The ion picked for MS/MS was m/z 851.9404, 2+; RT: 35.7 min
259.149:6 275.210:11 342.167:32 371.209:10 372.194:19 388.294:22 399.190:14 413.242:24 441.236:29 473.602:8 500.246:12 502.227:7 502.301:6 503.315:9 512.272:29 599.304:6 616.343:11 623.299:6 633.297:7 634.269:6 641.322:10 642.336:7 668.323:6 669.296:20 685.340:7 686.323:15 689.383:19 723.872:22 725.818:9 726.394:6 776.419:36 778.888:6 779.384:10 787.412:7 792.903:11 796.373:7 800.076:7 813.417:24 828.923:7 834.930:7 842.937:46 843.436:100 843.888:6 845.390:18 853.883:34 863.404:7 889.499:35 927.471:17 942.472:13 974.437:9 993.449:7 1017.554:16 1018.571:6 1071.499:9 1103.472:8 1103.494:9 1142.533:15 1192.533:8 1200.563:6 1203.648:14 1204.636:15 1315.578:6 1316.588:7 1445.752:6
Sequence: EKNQWQLSADDLKK
Probability correct: 99%
Intensity explained: 48%; Cleavages seen: 12 of 13; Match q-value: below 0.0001; From protein: 2',3'-cyclic-nucleotide 3'-phosphodiesterase (CNP, P09543); Location: 163-176; Protein's organism: Homo sapiens; Measured neutral mass: 1701.866 Da
Identified fragments: 275.210: y2; 388.294: y3; 503.315: y4; 689.383: y6; 776.419: y7; 889.499: y8; 1017.554: y9; 1203.648: y10; 1445.752: y12; 787.412: y13(2+); 372.194: b3; 500.246: b4; 686.323: b5; 927.471: b7; 1200.563: b10; 1315.578: b11; 778.888: b13(2+); 668.323: b5-H2O; 669.296: b5-NH3; 796.373: b6-H2O; 842.937: precursor-H2O(2+); 843.436: precursor-NH3(2+); 779.384: b13(2+) M+1; 1316.588: b11 M+1

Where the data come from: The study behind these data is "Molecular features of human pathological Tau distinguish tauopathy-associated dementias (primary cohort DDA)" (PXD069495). The biological source of the sample is Homo sapiens. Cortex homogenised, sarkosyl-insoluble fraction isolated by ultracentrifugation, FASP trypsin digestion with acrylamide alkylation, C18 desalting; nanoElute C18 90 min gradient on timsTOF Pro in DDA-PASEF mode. Digest: trypsin. Tandem mass spectra were obtained on timsTOF Pro.